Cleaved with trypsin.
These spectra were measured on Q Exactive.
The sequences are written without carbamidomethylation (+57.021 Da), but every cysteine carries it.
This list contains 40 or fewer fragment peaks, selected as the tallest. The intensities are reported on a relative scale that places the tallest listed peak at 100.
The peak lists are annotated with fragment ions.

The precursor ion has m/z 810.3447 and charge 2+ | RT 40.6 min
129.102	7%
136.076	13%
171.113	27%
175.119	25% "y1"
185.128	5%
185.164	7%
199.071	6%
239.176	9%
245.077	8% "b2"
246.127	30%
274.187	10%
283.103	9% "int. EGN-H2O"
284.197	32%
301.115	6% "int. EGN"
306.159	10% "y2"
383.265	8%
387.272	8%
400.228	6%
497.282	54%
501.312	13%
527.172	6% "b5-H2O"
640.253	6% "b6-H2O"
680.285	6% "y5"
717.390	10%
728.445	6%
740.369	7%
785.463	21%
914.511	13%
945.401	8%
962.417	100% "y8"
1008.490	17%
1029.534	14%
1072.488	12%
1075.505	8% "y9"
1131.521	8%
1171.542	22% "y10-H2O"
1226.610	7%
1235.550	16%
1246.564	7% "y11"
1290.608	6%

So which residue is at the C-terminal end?
R, that is, arginine.

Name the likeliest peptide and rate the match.
EDEGNLPNANMEMR
Match confidence: 0.99
Probable second peptide in the scan: VALVYGQM[+15.9949]NEPPGAR, charge 2, m/z 809.41; its peaks: b2 171.113, b3 284.197, b4 383.265, y4 400.228, y5 497.282, y7 740.369, y10 1072.488, y11 1235.550